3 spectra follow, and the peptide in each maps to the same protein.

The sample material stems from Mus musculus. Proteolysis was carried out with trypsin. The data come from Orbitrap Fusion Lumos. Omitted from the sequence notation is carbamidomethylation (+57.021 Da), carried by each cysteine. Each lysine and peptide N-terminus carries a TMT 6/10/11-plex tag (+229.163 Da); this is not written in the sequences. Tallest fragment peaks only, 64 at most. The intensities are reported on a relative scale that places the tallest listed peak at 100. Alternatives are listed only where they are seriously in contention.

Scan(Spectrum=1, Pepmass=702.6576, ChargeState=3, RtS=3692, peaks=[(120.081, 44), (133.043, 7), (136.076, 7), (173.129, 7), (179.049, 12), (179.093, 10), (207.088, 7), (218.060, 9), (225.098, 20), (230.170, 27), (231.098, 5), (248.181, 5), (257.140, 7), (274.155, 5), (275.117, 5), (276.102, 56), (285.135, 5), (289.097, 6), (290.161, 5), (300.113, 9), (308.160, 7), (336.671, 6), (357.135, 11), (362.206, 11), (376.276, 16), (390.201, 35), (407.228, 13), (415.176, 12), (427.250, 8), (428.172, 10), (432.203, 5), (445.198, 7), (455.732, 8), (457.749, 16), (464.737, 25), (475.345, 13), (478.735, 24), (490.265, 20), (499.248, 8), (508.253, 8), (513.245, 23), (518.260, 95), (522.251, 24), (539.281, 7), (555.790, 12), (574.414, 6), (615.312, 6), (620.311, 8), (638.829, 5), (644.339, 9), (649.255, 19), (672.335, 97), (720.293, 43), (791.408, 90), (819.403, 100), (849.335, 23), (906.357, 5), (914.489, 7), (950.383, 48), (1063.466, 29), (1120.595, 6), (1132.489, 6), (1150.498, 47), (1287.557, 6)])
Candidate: CQPGFHSLTEAGCRPC, probability 0.99
Assignments:
- imm. F, 120.08
- imm. C(cam), 133.04
- y1, 179.05
- internal-HS-H2O, 207.09
- internal-GC, 218.06
- internal-HS, 225.10
- tag ion, 230.17
- internal-TE, 231.10
- internal-FH-CO, 257.14
- y2, 276.10
- internal-FH, 285.14
- internal-AGC, 289.10
- a1, 362.21
- b1, 390.20
- y3-NH3, 415.18
- y3, 432.20
- internal-AGCR, 445.20
- b6 2+, 478.74
- a2, 490.27
- b7-H2O 2+, 513.25
- b2, 518.26
- b7 2+, 522.25
- b3, 615.31
- b9-H2O 2+, 620.31
- a4, 644.34
- y5, 649.26
- b4, 672.34
- y6, 720.29
- a5, 791.41
- b5, 819.40
- y7, 849.34
- y8, 950.38
- y9, 1063.47
- y10-H2O, 1132.49
- y10, 1150.50
- y11, 1287.56

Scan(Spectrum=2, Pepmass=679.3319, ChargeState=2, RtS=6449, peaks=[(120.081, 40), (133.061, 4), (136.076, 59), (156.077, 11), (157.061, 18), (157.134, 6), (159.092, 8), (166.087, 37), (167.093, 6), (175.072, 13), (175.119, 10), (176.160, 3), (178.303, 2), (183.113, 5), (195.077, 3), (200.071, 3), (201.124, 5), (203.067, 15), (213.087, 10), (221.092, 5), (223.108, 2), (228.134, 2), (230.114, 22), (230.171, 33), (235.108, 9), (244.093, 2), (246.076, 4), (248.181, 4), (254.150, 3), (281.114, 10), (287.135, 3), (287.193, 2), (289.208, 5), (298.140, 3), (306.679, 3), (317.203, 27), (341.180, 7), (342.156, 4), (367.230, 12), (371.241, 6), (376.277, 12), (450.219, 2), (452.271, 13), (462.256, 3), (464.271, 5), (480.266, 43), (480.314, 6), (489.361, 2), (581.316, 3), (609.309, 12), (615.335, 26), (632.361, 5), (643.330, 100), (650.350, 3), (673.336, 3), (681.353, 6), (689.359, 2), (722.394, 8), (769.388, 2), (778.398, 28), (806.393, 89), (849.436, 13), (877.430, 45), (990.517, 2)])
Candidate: SYYYAISDF, probability 0.99
Assignments:
- imm. F, 120.08
- imm. Y, 136.08
- y1, 166.09
- internal-SD-CO, 175.07
- internal-IS-H2O, 183.11
- internal-IS, 201.12
- internal-SD, 203.07
- tag ion, 230.17
- internal-YA, 235.11
- y2, 281.11
- a1, 289.21
- b1, 317.20
- a2, 452.27
- b2-H2O, 462.26
- b2, 480.27
- a3, 615.34
- b3, 643.33
- a4, 778.40
- b4, 806.39
- a5, 849.44
- b5, 877.43
- b6, 990.52

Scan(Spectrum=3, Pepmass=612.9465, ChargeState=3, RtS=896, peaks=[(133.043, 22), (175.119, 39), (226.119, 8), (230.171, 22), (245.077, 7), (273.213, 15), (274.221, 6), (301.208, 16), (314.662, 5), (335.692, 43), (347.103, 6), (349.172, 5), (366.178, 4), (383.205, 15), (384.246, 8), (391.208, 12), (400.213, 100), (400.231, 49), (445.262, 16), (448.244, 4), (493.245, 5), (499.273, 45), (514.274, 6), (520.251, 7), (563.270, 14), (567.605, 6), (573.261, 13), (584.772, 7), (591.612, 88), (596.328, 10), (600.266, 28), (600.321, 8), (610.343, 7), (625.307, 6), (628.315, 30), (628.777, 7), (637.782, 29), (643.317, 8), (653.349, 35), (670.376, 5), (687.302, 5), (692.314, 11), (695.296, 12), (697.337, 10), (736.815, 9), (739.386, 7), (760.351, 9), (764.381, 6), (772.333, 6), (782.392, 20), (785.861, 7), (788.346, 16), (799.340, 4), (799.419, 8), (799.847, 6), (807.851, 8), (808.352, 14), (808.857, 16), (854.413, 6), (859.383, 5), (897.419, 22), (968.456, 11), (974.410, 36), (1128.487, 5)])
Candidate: AM(+15.99)DECADEGGRPQR, probability 0.99
Assignments:
- imm. C(cam), 133.04
- y1, 175.12
- internal-PQ, 226.12
- tag ion, 230.17
- internal-DE, 245.08
- a1, 273.21
- b1, 301.21
- y6 2+, 335.69
- internal-CAD, 347.10
- y3-NH3, 383.21
- b2-CH4SO, 384.25
- y7-H2O 2+, 391.21
- y7 2+, 400.21
- y3, 400.23
- b2, 448.24
- y9 2+, 493.25
- b3-CH4SO, 499.27
- b3, 563.27
- y10 2+, 573.26
- precursor-CH4SO 3+, 591.61
- y5-NH3, 596.33
- b4-CH4SO, 628.32
- y11-H2O 2+, 628.78
- y11 2+, 637.78
- y6-NH3, 653.35
- y6, 670.38
- b4, 692.31
- y12 2+, 695.30
- y7-NH3, 782.39
- b5-CH4SO, 788.35
- y7, 799.42
- b6-CH4SO, 859.38
- y8-NH3, 897.42
- y9-NH3, 968.46
- b7-CH4SO, 974.41
- y10-NH3, 1128.49

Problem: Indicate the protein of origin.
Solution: Laminin subunit gamma-1 (Lamc1, P02468).